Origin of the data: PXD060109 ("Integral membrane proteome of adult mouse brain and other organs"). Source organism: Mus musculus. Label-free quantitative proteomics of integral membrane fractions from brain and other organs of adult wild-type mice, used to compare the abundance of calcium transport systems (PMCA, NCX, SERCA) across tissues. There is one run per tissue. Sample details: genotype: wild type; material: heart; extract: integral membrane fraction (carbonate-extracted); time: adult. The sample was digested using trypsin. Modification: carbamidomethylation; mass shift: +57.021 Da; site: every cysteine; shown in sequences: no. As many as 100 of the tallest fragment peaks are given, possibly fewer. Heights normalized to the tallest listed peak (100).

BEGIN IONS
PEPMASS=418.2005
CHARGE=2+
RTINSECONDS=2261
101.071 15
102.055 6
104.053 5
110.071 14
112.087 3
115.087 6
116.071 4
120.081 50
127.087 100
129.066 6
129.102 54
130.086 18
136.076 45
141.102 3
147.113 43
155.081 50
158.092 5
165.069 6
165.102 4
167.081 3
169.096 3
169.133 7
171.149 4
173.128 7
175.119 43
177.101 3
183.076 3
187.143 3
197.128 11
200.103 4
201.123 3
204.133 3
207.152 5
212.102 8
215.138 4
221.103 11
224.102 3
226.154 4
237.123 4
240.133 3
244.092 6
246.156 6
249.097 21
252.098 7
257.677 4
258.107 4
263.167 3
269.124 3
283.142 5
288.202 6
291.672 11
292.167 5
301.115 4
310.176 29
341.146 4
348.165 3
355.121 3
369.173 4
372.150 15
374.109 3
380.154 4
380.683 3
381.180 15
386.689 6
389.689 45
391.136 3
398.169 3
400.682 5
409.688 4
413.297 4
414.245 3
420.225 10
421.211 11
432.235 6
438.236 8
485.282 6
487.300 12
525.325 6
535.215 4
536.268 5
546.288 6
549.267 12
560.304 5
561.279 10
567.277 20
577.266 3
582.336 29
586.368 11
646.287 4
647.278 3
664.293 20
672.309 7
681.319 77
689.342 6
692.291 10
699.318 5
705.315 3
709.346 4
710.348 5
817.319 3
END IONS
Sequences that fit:
1) GPNEQYK (prob. 99%)
Modified residues: none | Monoisotopic mass: 834.3872 Da | Matched intensity: 57% | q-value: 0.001 | Neutral mass: 834.386 Da
Peaks accounted for: immonium Q 101.071, immonium E 102.055, a2 127.087, y1-H2O 129.102, y1-NH3 130.086, immonium Y 136.076, y1 147.113, b2 155.081, internal PN 212.102, internal NE 244.092, b3-NH3 252.098, internal EQ 258.107, b3 269.124, y2-H2O 292.167, y2 310.176, internal PNE 341.146, internal NEQ 372.150, b4-H2O 380.154, y6-H2O^2 380.683, y6-NH3^2 381.180, y6^2 389.689, b4 398.169, prec-NH3^2 409.688, y3-H2O 420.225, y3-NH3 421.211, y3 438.236, internal NEQY 535.215, y4-H2O 549.267, y4 567.277, y5-NH3 664.293, y5 681.319